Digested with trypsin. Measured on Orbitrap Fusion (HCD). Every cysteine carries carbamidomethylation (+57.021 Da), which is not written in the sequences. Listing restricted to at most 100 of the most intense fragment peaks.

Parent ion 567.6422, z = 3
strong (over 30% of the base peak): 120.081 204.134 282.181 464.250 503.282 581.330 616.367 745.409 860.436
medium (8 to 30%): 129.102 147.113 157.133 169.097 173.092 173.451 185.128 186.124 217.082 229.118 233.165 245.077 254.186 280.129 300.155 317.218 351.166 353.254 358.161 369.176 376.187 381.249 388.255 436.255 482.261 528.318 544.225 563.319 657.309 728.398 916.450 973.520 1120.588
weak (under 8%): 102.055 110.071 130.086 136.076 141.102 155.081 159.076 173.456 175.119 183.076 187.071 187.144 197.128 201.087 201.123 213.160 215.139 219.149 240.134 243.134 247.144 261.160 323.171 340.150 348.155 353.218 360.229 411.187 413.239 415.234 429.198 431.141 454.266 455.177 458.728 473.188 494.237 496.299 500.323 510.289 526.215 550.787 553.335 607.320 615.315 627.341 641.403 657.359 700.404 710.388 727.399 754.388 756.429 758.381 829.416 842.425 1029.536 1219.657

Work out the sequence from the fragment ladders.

Precursor m/z = 567.6422, charge = 3+, neutral mass = 1699.905 Da.

y series, C-terminal residue first, counted from water plus a proton (19.018):
y1 147.113: +128.095 = K
y2 204.134: +57.021 = G
y3 317.218: +113.084 = L/I
y4 388.255: +71.037 = A
y5 503.282: +115.027 = D
y6 616.367: +113.085 = L/I
y7 745.409: +129.042 = E
y8 860.436: +115.027 = D
y9 973.520: +113.084 = L/I
y10 1120.588: +147.068 = F
y11 1219.657: +99.069 = V
From the final y ion to the full peptide (MH+): 481.26 = a gap, not read here

b ions, from the N-terminus, starting at a proton (1.007):
b2 201.087: +200.080 = maybe A + E; order not shown
b4 369.176: +168.089 = maybe A + P; order not shown
b5 482.261: +113.085 = L/I
b6 581.330: +99.069 = V
b7 728.398: +147.068 = F

That gives {200.080}{168.089}LVFLDELDALGK; these steps do not settle the rest. L = Leu or Ile.

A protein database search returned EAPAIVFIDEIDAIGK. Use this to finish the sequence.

200.080 = EA (calculated 200.080)
168.089 = PA (calculated 168.090)
Calculated mass 1699.903 Da; observed 1699.905 Da.

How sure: secure, 99%
Peak labels: 102.055 -> a1, 120.081 -> F immonium, 129.102 -> y1-18, 130.086 -> y1-17, 141.102 -> int(AP-28), 147.113 -> y1, 157.133 -> int(AI-28), 159.076 -> int(DA-28), 169.097 -> int(AP), 173.092 -> a2, 183.076 -> b2-18, 185.128 -> int(AI), 186.124 -> y2-18, 187.071 -> int(DA), 201.087 -> b2, 201.123 -> int(ID-28), 204.134 -> y2, 213.160 -> int(IV), 215.139 -> int(EI-28), 217.082 -> int(DE-28), 219.149 -> int(VF-28), 229.118 -> int(ID), 233.165 -> int(FI-28), 240.134 -> int(APA), 243.134 -> int(EI), 245.077 -> int(DE), 247.144 -> int(VF), 261.160 -> int(FI), 280.129 -> b3-18, 282.181 -> int(PAI), 300.155 -> int(IDA), 317.218 -> y3, 340.150 -> int(IDE-18), 351.166 -> b4-18, 353.218 -> int(APAI), 358.161 -> int(IDE), 360.229 -> int(IVF), 369.176 -> b4, 376.187 -> int(FID), 381.249 -> int(PAIV), 388.255 -> y4, 413.239 -> int(IDAI), 429.198 -> int(EIDA), 454.266 -> a5, 464.250 -> b5-18, 473.188 -> int(DEID), 482.261 -> b5, 503.282 -> y5, 528.318 -> int(PAIVF), 553.335 -> a6, 563.319 -> b6-18, 581.330 -> b6, 616.367 -> y6, 641.403 -> int(PAIVFI), 700.404 -> a7, 710.388 -> b7-18, 727.399 -> y7-18, 728.398 -> b7, 745.409 -> y7, 842.425 -> y8-18, 860.436 -> y8, 973.520 -> y9, 1120.588 -> y10, 1219.657 -> y11